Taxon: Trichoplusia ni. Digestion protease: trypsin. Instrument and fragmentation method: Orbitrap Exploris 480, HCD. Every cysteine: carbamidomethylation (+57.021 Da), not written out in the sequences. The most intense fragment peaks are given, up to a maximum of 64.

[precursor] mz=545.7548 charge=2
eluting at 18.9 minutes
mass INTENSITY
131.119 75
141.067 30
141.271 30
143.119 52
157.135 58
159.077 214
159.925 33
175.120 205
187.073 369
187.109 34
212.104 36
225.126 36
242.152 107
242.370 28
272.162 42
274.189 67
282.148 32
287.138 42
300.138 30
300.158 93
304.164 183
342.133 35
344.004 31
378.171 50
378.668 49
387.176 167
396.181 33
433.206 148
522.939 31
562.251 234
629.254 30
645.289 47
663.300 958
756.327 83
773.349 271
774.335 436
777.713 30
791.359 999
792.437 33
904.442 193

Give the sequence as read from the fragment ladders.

The neutral mass of the precursor (m/z 545.7548, 2+) is 1089.495 Da.

Beginning at water plus a proton (19.018), read the y ions from the C-terminus:
y1 175.120: +156.102 = R
y2 304.164: +129.044 = E
y3 433.206: +129.042 = E
y4 562.251: +129.045 = E
y5 663.300: +101.049 = T
y6 791.359: +128.059 = Q
y7 904.442: +113.083 = L/I
The gap from the last y ion to the whole peptide (MH+) is 186.06, which corresponds to tentatively W, or A + D, or E + G, order unknown

b-ion ladder, read starting at the N-terminus, from a single proton (1.007):
b ion 187.073: +186.066 = tentatively W, or A + D, or E + G, order unknown
b ion 300.158: +113.085 = L/I

Result: {186.066}LQTEEER, incomplete where a mass is shown. Any L could be I.

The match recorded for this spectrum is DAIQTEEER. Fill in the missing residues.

186.066 = DA (calculated 186.064)
Total: 1089.494 Da calculated, 1089.495 Da from the precursor.

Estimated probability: 99%
Labelled peaks:
159.077: a2
175.120: y1
187.073: b2
242.152: internal IQ
272.162: a3
282.148: b3-H2O
287.138: y2-NH3
300.158: b3
304.164: y2
387.176: y6-H2O^2
396.181: y6^2
433.206: y3
562.251: y4
645.289: y5-H2O
663.300: y5
773.349: y6-H2O
774.335: y6-NH3
791.359: y6
904.442: y7